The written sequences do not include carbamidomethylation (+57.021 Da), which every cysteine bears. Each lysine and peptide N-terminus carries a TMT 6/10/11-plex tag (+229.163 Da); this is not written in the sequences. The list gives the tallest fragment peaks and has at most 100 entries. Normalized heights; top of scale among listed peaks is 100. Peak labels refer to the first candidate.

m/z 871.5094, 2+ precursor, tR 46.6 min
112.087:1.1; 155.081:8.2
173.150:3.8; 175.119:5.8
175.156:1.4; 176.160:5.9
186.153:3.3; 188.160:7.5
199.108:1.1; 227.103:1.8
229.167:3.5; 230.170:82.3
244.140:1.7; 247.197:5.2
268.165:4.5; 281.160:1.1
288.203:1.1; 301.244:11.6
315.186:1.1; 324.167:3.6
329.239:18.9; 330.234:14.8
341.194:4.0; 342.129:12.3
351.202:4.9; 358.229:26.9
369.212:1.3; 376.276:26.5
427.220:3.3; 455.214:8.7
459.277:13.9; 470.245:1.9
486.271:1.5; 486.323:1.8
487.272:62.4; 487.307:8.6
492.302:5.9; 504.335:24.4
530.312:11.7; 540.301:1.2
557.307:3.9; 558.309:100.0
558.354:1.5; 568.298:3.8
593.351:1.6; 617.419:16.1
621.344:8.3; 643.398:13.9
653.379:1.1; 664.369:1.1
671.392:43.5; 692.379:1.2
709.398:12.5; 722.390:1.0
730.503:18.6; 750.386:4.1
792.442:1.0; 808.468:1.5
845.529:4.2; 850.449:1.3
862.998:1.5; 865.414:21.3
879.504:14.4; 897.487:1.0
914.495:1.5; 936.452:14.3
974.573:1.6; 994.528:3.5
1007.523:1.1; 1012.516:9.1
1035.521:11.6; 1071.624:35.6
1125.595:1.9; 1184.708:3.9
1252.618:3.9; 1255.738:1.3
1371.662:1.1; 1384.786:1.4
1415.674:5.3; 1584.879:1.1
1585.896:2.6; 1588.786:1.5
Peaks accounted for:
* 376.276 = y(1)+
* 504.335 = y(2)+
* 617.419 = y(3)+
* 730.503 = y(4)+
* 845.529 = y(5)+
* 974.573 = y(6)+
* 1071.624 = y(7)+
* 1184.708 = y(8)+
* 1255.738 = y(9)+
* 1384.786 = y(10)+
* 358.229 = b(1)+
* 487.272 = b(2)+
* 558.309 = b(3)+
* 671.392 = b(4)+
* 897.487 = b(6)+
* 1012.516 = b(7)+
* 1125.595 = b(8)+
* 486.323 = y(2)-H2O+
* 487.307 = y(2)-NH3+
* 470.245 = b(2)-NH3+
* 540.301 = b(3)-H2O+
* 653.379 = b(4)-H2O+
* 330.234 = a(1)+
* 459.277 = a(2)+
* 530.312 = a(3)+
* 643.398 = a(4)+
* 862.998 = p-NH3++
* 199.108 = int. PE-CO
* 227.103 = int. PE
* 342.129 = int. PED
* 455.214 = int. IPED
* 568.298 = int. PEDII
* 230.170 = intact tag
First choice: QEAIPEDIIQK - 0.99
PTMs: only the fixed ones
Elemental formula: C72[13C]8H134N16[15N]2O24
Error: +0.9 ppm
Share of listed intensity explained: 71%
Backbone bonds with an ion: 10 of 10
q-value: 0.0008
Organism: Mus musculus
Order not shown by the fragments: none

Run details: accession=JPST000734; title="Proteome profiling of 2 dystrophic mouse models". The sample originates from Mus musculus. Conditions of this sample: strain: C57BL/6 background; material: tibialis anterior muscle; health: mixed: healthy and Duchenne muscular dystrophy models; time: 80 weeks of age; multiplexed genotypes: wild type, mdx, mdx52 (3 mice each); fraction: IEF fraction 25. Protein digestion was performed with trypsin. The instrument in this experiment was Q Exactive; ions were fragmented by HCD.